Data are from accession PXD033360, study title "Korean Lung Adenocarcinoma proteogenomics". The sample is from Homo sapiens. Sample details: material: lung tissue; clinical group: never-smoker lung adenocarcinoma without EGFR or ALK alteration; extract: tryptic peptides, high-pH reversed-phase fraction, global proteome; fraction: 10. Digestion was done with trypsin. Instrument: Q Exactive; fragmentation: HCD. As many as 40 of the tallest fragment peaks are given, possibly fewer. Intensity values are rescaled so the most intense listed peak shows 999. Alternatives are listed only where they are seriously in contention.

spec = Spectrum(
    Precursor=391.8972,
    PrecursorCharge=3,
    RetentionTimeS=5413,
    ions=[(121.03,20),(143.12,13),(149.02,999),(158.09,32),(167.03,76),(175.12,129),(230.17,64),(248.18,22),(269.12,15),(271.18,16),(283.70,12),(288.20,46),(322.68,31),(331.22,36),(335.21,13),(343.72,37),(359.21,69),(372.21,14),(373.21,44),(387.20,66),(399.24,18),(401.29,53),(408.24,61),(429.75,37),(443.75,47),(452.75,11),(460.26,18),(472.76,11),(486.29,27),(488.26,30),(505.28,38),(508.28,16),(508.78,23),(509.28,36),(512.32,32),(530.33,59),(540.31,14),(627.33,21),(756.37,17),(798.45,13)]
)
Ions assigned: y1-NH3+ 158.09, y1+ 175.12, tag ion 230.17, y2-NH3+ 271.18, y2+ 288.20, b3++ 322.68, a1+ 331.22, y5-NH3++ 335.21, y5++ 343.72, b1+ 359.21, b4++ 387.20, y6-H2O++ 399.24, y3+ 401.29, y6++ 408.24, b5++ 443.75, a2+ 460.26, b2+ 488.26, y4-H2O+ 512.32, y4+ 530.33, b3-NH3+ 627.33, b4-NH3+ 756.37, y6-NH3+ 798.45
Best match: [+229.1629]-EERELLR [almost certain]
Mods: a TMT 6/10/11-plex tag on the N-terminus
Formula: C47[13C]4H89N14[15N]O16
Error: -1.6 ppm
Explained intensity: 39%
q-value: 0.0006